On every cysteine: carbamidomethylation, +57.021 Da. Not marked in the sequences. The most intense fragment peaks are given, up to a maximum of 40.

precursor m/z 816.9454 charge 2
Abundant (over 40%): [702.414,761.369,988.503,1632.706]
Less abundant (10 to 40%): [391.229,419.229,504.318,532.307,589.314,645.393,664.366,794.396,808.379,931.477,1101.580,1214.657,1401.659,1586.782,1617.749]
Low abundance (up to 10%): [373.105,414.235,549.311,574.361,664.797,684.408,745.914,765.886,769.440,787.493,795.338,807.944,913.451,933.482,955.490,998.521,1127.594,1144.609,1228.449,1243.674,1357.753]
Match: AAYLLLGLGGNTSPSAK 90%
Modifications: none
Chemical formula: C73H121N19O23
Error: -7.4 ppm
Explained intensity: 64%
Bond coverage: 8 of 16
Source protein: 60S acidic ribosomal protein P2 (PDIGIT_LOCUS2329, A0A9W4U5P8)
Position in protein: 5-21
Protein's organism: Periconia digitata
Measured neutral mass: 1631.876 Da
Assigned peaks: a4 at 391.229; b4 at 419.229; a5 at 504.318; b5 at 532.307; b6 at 645.393; y14 2+ at 664.366; b7-H2O at 684.408; b7 at 702.414; y15 2+ at 745.914; y8 at 761.369; parent-H2O 2+ at 807.944; y10-H2O at 913.451; y10 at 931.477; y11 at 988.503; y12 at 1101.580; b12-NH3 at 1127.594; b12 at 1144.609; y13 at 1214.657

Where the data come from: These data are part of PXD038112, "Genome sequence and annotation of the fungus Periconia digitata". The sample was obtained from Periconia digitata. Enzymatic digestion was performed using trypsin. Data acquired on timsTOF Pro.